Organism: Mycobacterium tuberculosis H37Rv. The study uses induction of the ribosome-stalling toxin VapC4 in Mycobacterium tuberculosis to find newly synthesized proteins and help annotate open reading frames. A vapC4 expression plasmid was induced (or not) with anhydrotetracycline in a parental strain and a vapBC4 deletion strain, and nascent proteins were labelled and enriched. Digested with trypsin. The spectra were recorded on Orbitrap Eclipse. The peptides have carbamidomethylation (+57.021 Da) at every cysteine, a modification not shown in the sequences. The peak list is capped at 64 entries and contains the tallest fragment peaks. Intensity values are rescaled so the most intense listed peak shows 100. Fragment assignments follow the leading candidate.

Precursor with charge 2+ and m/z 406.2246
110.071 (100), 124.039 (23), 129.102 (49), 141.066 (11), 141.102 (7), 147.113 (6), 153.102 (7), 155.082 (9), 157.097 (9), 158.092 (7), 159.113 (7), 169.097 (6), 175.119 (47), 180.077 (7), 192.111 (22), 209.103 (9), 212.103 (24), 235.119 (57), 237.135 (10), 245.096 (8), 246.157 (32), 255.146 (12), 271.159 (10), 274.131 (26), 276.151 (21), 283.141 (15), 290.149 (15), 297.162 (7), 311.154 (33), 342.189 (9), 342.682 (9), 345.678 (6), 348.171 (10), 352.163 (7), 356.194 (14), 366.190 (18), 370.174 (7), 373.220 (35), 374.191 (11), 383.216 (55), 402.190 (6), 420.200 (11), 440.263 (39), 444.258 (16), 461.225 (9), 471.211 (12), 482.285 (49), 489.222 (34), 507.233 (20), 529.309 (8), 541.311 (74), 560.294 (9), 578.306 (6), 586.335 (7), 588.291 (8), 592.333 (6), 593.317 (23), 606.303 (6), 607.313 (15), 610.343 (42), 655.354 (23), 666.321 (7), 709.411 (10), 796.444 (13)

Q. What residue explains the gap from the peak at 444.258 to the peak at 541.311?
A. The step is 97.053; proline (P) has residue mass 97.053 and matches it.

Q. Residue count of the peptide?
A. 8 amino acid residues.

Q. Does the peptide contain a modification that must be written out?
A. No modification to report.

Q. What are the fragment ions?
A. 129.102 [a2], 157.097 [b2], 158.092 [y1-NH3], 175.119 [y1], 271.159 [y5++], 283.141 [internal-NPA], 356.194 [y3-NH3], 373.220 [y3], 444.258 [y4], 541.311 [y5], 655.354 [y6]

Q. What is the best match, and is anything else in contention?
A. GVNPAPTR
Estimated confidence: firm
Probable second peptide in the scan: HPGGASVQVHAR [z=3] - 235.119 [b2], 246.157 [y2], 383.216 [y3], 420.200 [b5], 482.285 [y4], 507.233 [b6], 606.303 [b7], 610.343 [y5], 709.411 [y6], 796.444 [y7]